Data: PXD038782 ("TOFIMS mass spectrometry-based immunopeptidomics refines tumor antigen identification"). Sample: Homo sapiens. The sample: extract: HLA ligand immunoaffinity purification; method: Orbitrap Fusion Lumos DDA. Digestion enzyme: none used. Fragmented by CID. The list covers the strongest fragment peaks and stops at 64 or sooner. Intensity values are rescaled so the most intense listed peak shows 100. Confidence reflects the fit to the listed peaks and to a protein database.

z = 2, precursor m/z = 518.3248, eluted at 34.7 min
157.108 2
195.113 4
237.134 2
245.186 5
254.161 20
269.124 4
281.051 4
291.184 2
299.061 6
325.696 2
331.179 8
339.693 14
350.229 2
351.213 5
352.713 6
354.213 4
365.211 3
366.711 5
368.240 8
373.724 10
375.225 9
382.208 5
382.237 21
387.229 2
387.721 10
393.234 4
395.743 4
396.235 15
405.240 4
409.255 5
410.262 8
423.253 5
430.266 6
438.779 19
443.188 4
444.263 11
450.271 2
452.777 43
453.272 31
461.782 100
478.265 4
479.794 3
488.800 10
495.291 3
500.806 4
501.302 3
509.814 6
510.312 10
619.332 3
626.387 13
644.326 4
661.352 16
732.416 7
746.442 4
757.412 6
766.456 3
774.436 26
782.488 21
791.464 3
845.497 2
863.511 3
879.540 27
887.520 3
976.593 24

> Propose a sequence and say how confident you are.
RPRPGNILL
Probability: 0.99

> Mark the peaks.
245.19 y2 | 626.39 y6 | 782.49 y7 | 879.54 y8 | 254.16 b2 | 410.26 b3 | 339.69 b6^2 | 791.46 b7 | 396.24 b7^2 | 452.78 b8^2 | 237.13 b2-NH3 | 393.23 b3-NH3 | 661.35 b6-NH3 | 331.18 b6-NH3^2 | 774.44 b7-NH3 | 387.23 b7-H2O^2 | 387.72 b7-NH3^2 | 887.52 b8-NH3 | 444.26 b8-NH3^2 | 509.81 prec-NH3^2 | 269.12 int PGN | 351.21 int PRP | 382.21 int PGNI | 495.29 int PGNIL

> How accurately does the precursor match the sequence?
The m/z calculates to 518.3247, so the error is +0.1 ppm.

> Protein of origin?
Short transient receptor potential channel 4-associated protein (TRPC4AP, Q8TEL6), residues 31 to 39.